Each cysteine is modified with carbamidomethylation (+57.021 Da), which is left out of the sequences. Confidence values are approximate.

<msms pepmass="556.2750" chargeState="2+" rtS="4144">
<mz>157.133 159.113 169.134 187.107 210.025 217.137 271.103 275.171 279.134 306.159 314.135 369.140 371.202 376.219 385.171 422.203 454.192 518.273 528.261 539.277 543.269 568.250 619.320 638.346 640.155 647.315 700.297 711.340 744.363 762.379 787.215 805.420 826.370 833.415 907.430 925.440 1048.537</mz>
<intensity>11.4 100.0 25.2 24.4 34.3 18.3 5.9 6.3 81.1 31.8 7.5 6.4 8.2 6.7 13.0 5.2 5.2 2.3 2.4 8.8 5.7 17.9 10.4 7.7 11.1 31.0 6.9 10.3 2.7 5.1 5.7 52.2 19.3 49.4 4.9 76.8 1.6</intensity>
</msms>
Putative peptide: SVVDRFEPY
Posterior probability: 0.99
Modified residues: none; Chemical formula: C51H74N12O16; Theoretical neutral mass: 1110.5346 Da; Mass error: +0.8 ppm; Share of listed intensity explained: 59%; Bond coverage: 4 of 8; Taxon: Salmo salar; Observed mass: 1110.535 Da
Fragment matches:
y(2)+ 279.13
y(5)+ 711.34
y(6)+ 826.37
y(7)+ 925.44
b(2)+ 187.11
b(7)+ 833.42
y(7)-H2O+ 907.43
a(2)+ 159.11
a(7)+ 805.42
internal-VDR 371.20
internal-VDRF 518.27

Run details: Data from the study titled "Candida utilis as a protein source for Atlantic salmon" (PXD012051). Source species: Salmo salar. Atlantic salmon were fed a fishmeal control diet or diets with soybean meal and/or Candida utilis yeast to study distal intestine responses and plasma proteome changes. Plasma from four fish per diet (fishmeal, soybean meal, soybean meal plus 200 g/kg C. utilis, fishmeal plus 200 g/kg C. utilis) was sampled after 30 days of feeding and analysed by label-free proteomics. Protease: trypsin. The mass spectrometer was Q Exactive.